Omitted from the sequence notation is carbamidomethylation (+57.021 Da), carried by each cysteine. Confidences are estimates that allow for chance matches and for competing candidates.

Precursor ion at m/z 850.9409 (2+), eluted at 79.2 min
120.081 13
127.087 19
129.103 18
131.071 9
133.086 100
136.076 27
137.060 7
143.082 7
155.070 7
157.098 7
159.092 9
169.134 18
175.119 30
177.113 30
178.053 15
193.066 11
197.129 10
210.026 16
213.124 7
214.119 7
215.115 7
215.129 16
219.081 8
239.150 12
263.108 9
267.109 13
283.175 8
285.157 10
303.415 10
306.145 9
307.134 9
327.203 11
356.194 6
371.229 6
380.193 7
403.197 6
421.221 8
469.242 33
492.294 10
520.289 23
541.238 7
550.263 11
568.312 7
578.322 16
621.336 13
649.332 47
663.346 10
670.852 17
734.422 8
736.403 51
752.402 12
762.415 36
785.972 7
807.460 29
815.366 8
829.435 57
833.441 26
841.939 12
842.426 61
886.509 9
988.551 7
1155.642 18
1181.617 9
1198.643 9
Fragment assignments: no ion series assigned
Suggested sequence: no confident match

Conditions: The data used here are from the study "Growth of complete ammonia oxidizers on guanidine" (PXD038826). Biological source: Candidatus Nitrospira inopinata. Protease for the digest: trypsin. Fragmentation by HCD; spectra measured on Q Exactive HF.